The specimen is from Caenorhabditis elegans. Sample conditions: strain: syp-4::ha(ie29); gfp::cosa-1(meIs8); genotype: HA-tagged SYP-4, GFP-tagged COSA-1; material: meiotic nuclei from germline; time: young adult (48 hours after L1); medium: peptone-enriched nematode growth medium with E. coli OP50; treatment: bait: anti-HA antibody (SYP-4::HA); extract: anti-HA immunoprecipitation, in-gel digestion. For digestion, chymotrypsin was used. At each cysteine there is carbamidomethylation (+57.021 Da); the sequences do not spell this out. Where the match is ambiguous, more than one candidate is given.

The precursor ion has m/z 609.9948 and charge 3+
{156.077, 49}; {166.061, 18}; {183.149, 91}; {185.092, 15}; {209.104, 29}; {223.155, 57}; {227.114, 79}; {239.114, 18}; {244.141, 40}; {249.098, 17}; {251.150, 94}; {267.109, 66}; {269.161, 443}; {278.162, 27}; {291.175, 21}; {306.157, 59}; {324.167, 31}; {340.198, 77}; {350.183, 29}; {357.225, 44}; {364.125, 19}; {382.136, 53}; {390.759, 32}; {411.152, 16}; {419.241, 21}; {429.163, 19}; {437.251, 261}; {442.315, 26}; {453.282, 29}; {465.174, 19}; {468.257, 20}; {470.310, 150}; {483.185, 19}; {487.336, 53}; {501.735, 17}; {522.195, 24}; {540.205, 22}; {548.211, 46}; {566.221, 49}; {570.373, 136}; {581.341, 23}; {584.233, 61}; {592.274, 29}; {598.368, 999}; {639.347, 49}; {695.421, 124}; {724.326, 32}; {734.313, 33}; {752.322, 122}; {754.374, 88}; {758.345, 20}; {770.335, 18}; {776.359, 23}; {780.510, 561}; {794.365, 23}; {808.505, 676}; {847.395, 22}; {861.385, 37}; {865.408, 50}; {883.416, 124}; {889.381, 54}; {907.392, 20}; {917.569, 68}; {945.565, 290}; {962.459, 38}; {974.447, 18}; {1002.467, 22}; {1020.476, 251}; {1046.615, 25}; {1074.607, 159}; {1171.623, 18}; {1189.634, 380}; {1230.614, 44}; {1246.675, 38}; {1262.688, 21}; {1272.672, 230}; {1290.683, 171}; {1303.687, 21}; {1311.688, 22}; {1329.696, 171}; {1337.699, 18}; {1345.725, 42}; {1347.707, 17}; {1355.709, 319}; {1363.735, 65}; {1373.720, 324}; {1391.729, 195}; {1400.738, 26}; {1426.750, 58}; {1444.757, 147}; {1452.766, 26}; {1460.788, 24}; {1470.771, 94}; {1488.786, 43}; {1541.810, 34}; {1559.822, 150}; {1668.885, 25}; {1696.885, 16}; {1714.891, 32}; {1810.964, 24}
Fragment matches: 209.104 is internal AH; 227.114 is b2-NH3; 239.114 is internal HE-CO; 244.141 is b2; 249.098 is internal HE-H2O; 251.150 is y2-H2O; 267.109 is internal HE; 269.161 is y2; 291.175 is b5-NH3^2; 306.157 is internal PAH; 340.198 is y3; 357.225 is b3; 364.125 is internal HED-H2O; 382.136 is internal HED; 419.241 is y4-H2O; 437.251 is y4; 442.315 is a4; 453.282 is b4-NH3; 470.310 is b4; 483.185 is internal HEDT; 501.735 is y9-H2O^2; 570.373 is a5; 581.341 is b5-NH3; 592.274 is internal PIHED; 598.368 is b5; 639.347 is y6; 695.421 is b6; 754.374 is y7; 780.510 is a7; 808.505 is b7; 865.408 is y8-H2O; 883.416 is y8; 917.569 is a8; 945.565 is b8; 1002.467 is y9-H2O; 1020.476 is y9; 1046.615 is a9; 1074.607 is b9; 1171.623 is b10-H2O; 1189.634 is b10; 1230.614 is y11; 1262.688 is a11; 1272.672 is b11-H2O; 1290.683 is b11; 1363.735 is a12; 1373.720 is b12-H2O; 1391.729 is b12; 1460.788 is a13; 1470.771 is b13-H2O; 1488.786 is b13; 1541.810 is b14-H2O; 1559.822 is b14; 1668.885 is a15; 1696.885 is b15
Candidate: SRILQPIHEDTTPAHL (very high, 99%)
Modified residues: none; Chemical formula: C80H130N24O25; Calculated monoisotopic mass: 1826.9639 Da; Mass error: -0.7 ppm; Bond coverage: 14 of 15; From protein: K Homology domain-containing protein (CELE_E02D9.1, Q8MXD9); Residues: 225-240; Residues whose order the peaks leave open: S1-R2